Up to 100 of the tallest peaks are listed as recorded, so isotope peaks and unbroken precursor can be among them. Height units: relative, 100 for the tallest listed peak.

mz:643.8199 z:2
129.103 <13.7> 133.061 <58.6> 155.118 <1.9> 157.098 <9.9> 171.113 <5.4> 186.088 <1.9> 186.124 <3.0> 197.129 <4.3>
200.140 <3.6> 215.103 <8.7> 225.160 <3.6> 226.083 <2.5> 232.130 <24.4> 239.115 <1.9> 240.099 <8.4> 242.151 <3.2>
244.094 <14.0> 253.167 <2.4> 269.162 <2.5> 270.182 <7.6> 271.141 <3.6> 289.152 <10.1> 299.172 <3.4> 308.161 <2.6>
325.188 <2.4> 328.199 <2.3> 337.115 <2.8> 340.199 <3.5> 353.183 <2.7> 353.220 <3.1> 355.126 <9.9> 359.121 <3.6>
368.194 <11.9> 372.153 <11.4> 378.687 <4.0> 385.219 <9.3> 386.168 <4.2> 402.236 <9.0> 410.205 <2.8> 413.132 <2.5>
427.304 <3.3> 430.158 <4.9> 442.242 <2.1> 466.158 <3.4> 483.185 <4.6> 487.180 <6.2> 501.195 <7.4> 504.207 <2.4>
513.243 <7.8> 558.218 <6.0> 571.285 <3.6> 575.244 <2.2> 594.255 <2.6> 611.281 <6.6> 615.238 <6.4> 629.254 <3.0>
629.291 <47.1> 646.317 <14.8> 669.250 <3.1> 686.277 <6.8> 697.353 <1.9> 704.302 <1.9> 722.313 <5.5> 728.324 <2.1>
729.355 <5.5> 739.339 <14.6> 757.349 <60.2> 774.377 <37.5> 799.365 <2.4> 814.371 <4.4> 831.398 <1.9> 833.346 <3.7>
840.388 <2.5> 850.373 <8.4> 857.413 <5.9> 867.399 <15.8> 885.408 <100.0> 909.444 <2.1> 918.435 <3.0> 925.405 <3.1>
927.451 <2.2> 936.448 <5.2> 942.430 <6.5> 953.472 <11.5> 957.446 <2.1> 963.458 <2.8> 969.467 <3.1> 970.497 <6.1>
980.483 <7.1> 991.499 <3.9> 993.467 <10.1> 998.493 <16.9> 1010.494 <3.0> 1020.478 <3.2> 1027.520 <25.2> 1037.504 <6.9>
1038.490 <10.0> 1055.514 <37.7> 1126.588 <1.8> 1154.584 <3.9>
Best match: KAANEDQQIGVN, 0.99
Molecular formula: C52H87N17O21; Theoretical neutral mass: 1285.6262 Da; Explained intensity: 69%; Backbone bonds with an ion: 8 of 11; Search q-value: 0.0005; Organism: Caenorhabditis elegans; Peptide ends: one end was not made by the enzyme; Stretches of unproven order: K1-A2, A3-N4, E5-D6
Assignments:
133.06 y1
232.13 y2
289.15 y3
402.24 y4
200.14 b2
385.22 b4
629.29 b6
757.35 b7
885.41 b8
998.49 b9
1055.51 b10
1154.58 b11
215.10 y2-NH3
271.14 y3-H2O
253.17 b3-H2O
368.19 b4-NH3
611.28 b6-H2O
739.34 b7-H2O
867.40 b8-H2O
980.48 b9-H2O
1037.50 b10-H2O
1038.49 b10-NH3
729.36 a7
857.41 a8
970.50 a9
1027.52 a10
1126.59 a11
129.10 int GV-CO
157.10 int GV
171.11 int IG
186.09 int AN
226.08 int NE-H2O
242.15 int QI
244.09 int NE
270.18 int IGV
299.17 int QIG
359.12 int NED
372.15 int DQQ
386.17 int AANE
430.16 int ANED
487.18 int NEDQ
501.20 int EDQQ

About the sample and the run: The sample is from Caenorhabditis elegans. Experimental condition: strain: syp-4::ha(ie29); gfp::cosa-1(meIs8); genotype: HA-tagged SYP-4, GFP-tagged COSA-1; material: meiotic nuclei from germline; time: young adult (48 hours after L1); medium: peptone-enriched nematode growth medium with E. coli OP50; treatment: bait: anti-HA antibody (SYP-4::HA); extract: anti-HA immunoprecipitation, in-gel digestion. Digest: chymotrypsin.